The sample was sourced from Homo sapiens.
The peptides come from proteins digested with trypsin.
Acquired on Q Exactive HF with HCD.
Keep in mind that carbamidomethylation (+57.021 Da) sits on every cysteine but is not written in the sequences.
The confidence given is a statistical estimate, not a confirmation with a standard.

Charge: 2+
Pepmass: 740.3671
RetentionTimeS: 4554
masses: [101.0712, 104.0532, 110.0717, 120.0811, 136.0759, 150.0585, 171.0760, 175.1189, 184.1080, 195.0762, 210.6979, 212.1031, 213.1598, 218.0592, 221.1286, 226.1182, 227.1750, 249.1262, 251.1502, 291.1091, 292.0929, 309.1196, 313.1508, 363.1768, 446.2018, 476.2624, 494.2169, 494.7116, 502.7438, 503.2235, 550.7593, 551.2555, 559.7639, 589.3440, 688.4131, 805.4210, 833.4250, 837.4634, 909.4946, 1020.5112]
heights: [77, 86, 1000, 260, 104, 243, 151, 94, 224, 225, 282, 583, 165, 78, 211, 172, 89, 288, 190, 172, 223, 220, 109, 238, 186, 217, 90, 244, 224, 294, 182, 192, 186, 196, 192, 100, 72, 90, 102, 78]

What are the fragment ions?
{"101.0712": "imm Q", "104.0532": "imm M", "110.0717": "imm H", "150.0585": "y1", "184.1080": "a2", "195.0762": "b2-NH3", "212.1031": "b2", "213.1598": "int. LV", "226.1182": "int. PQ", "227.1750": "int. LL", "249.1262": "y2", "251.1502": "int. HL", "309.1196": "b3-NH3", "313.1508": "int. PNT", "363.1768": "int. PQH", "476.2624": "int. PQHL", "494.2169": "b9-H2O²⁺", "494.7116": "b9-NH3²⁺", "503.2235": "b9²⁺", "550.7593": "b10-H2O²⁺", "551.2555": "b10-NH3²⁺", "559.7639": "b10²⁺", "589.3440": "int. PQHLL", "688.4131": "int. PQHLLV", "837.4634": "y7"}

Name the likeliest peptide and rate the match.
NPNTSEPQHLLVM
Reliability: 0.99
Not ruled out: none found

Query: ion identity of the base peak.
Assignment for m/z 110.0717: imm H, i.e. the immonium ion of histidine.

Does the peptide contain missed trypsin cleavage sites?
No.